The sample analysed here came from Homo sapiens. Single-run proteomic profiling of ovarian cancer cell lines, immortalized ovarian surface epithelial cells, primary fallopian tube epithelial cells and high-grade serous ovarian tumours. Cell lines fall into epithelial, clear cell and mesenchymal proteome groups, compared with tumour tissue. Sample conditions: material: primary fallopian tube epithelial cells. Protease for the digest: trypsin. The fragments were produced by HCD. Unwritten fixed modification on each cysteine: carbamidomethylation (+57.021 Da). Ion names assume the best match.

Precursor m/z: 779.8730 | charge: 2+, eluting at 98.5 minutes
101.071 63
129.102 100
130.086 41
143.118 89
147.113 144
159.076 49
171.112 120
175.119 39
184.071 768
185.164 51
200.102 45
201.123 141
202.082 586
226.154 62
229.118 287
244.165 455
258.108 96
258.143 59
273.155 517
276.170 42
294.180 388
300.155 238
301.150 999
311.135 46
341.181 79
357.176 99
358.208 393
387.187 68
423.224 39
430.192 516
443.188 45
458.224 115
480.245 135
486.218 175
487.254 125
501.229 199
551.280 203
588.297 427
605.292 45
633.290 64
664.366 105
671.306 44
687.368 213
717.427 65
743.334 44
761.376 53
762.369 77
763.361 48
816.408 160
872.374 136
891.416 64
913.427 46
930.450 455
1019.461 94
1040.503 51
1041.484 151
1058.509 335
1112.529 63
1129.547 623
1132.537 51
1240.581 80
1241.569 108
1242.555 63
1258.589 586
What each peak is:
147.113 y(1)
244.165 y(2)
358.208 y(3)
487.254 y(4)
588.297 y(5)
687.368 y(6)
816.408 y(7)
930.450 y(8)
1058.509 y(9)
1129.547 y(10)
1258.589 y(11)
202.082 b(2)
301.150 b(3)
430.192 b(4)
501.229 b(5)
743.334 b(7)
872.374 b(8)
129.102 y(1)-18
130.086 y(1)-17
226.154 y(2)-18
341.181 y(3)-17
913.427 y(8)-17
1040.503 y(9)-18
1041.484 y(9)-17
1112.529 y(10)-17
1240.581 y(11)-18
1241.569 y(11)-17
184.071 b(2)-18
273.155 a(3)
143.118 internal-AV-28
171.112 internal-AV
200.102 internal-AQ
201.123 internal-VT
229.118 internal-VE
300.155 internal-AVE
443.188 internal-EAQN
101.071 Q immonium
Rank 1: (carb)-SAVEAQNEVTENPK
Confidence: 99%
Chemical formula: C63H103N19O27
Explained intensity: 80%
Bond coverage: 12 of 13
Protein: Leucine-rich repeat flightless-interacting protein 1 (LRRFIP1, Q32MZ4)
Residues: 618-631